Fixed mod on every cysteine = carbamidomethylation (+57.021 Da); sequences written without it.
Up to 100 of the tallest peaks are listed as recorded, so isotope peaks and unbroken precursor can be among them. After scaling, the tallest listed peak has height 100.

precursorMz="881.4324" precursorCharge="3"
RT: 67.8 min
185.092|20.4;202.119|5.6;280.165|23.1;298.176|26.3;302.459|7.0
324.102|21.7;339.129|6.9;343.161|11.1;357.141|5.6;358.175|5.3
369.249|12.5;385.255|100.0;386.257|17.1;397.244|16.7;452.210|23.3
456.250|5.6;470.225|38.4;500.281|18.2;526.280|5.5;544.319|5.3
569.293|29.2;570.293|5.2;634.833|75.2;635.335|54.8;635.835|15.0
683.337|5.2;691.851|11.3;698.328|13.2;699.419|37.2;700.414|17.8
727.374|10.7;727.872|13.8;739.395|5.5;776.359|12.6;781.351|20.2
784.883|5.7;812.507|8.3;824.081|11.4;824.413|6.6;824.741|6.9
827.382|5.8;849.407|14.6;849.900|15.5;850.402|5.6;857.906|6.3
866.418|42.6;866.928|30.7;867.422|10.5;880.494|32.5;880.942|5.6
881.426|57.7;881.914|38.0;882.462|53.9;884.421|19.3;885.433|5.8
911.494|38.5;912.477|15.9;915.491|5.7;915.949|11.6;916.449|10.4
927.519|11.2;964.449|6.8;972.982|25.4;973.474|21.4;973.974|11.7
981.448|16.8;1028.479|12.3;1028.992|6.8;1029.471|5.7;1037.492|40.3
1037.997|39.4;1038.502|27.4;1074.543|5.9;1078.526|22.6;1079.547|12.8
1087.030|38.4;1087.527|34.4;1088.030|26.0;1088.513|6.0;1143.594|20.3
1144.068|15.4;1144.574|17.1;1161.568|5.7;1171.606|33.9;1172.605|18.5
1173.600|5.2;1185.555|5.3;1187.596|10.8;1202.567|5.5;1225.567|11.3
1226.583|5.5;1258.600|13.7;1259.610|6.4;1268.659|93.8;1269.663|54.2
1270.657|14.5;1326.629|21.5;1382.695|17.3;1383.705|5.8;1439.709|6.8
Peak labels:
| m/z | ion |
|---|---|
| 385.255 | y3 +PLR |
| 500.281 | y4 +D |
| 911.494 | y8 |
| 456.250 | y8^2 |
| 1074.543 | y9 +Y |
| 1171.606 | y10 +P |
| 1268.659 | y11 +P |
| 634.833 | y11^2 |
| 1382.695 | y12 +N |
| 691.851 | y12^2 |
| 727.374 | y13^2 +A |
| 784.883 | y14^2 +D |
| 866.418 | y15^2 +Y |
| 915.949 | y16^2 +V |
| 972.982 | y17^2 +N |
| 1037.492 | y18^2 +E |
| 1087.030 | y19^2 +V |
| 824.081 | y22^3 +PSL |
| 357.141 | b4 |
| 470.225 | b5 +L |
| 569.293 | b6 +V |
| 698.328 | b7 +E |
| 683.337 | y12-17^2 |
| 857.906 | y15-17^2 |
| 964.449 | y17-17^2 |
| 1028.479 | y18-18^2 |
| 1078.526 | y19-17^2 |
| 339.129 | b4-18 |
| 452.210 | b5-18 |
| 1225.567 | b23-18^2 |
| 881.426 | precursor^3 |
| 185.092 | int PS |
| 280.165 | int PSL-18 |
| 298.176 | int PSL |
| 343.161 | int VEN |
| 358.175 | int PPY |
| 397.244 | int PSLV |
| 386.257 | y3+i |
| 570.293 | b6+i |
| 635.335 | y11^2+i |
| 635.835 | y11^2+2i |
| 727.872 | y13^2+i |
| 824.413 | y22^3+i |
| 824.741 | y22^3+2i |
| 916.449 | y16^2+i |
| 1037.997 | y18^2+i |
| 1038.502 | y18^2+2i |
| 1087.527 | y19^2+i |
| 1088.030 | y19^2+2i |
| 1172.605 | y10+i |
| 1173.600 | y10+2i |
| 1269.663 | y11+i |
| 1270.657 | y11+2i |
| 1383.705 | y12+i |
Peptide: GDPSLVENVYDANPPYPAKDDPLR
Estimated probability: 99%
Competing matches: n/a
Modified residues: none
Elemental formula: C117H176N30O40
Monoisotopic mass: 2641.2660 Da
Precursor error: +3.5 ppm
Matched intensity: 67%
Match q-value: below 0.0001
Protein match: Radial spoke head protein 9 homolog (A0A7M7HAE3)
Stretches of unproven order: G1-D2, P3-S4, P17-D20, P22-R24
Further peaks fit a co-eluting peptide: YCLTM(ox)YEEIQQLR/2 at m/z 881.91, with b2 324.102, y4 544.319, y7 915.491, y10 1326.629, y11 1439.709

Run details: Species of origin: Nasonia vitripennis. Proteins were proteolysed with trypsin. Mass spectrometer used: Q Exactive HF.